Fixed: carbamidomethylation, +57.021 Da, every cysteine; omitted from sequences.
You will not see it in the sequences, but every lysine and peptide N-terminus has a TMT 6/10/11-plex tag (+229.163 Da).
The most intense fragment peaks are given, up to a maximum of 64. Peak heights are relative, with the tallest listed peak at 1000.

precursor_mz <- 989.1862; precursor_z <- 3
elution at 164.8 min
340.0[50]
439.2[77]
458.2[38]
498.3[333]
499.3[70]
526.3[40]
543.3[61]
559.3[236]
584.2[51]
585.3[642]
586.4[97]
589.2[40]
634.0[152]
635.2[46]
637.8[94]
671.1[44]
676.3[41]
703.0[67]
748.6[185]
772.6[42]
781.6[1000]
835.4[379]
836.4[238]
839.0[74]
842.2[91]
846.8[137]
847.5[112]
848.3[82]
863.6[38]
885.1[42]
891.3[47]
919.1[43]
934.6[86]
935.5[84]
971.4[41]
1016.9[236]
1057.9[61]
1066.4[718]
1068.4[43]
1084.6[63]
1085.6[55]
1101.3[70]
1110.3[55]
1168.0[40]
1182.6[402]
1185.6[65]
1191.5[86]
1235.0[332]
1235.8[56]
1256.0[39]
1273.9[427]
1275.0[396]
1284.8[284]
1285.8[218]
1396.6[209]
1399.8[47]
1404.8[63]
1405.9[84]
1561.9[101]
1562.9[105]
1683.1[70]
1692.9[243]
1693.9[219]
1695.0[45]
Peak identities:
781.6 b12++
1066.4 b17++
585.3 y5
1273.9 y11
1275.0 y11 iso1
835.4 y7
498.3 y4
1235.0 b20++
1284.8 b10
1692.9 b13
836.4 y7 iso1
559.3 b3
1016.9 b16++
1693.9 b13 iso1
1285.8 b10 iso1
1396.6 b23++
748.6 y6
846.8 b13++
1562.9 b12 iso1
1561.9 b12
586.4 y5 iso1
637.8 y11++
934.6 y8
1191.5 b19++
499.3 y4 iso1
703.0 y12++
1185.6 b9
1404.8 y12
1084.6 b8
891.3 y15++
772.6 b12-H2O++
971.4 b7
589.2 y10++
458.2 b2
Possible identities:
* DITPGEELTVNYMPELVSYSPLIR (confidence 0.99)
Theoretical neutral mass: 2964.5357 Da; Precursor mass error: +0.4 ppm; Explained intensity: 77%; Protein match: SET domain-containing protein (PAPYR_1816, A0ABQ8UWG2); Residues: 508-531; Species: Paratrimastix pyriformis; Precursor neutral mass: 2964.537 Da; Stretches of unproven order: D1-I2, P4-E7, N11-Y12, E15-L16, P21-I23

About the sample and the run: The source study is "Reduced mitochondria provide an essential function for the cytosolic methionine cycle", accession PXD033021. The material is from Paratrimastix pyriformis. Sample details: material: cells; tmt channels: differential centrifugation subcellular fractions (LOPIT). Proteins were cut into peptides with trypsin. Precursors were fragmented using CID; instrument: Orbitrap Fusion. The fragment scans are low resolution (about ±0.5 m/z).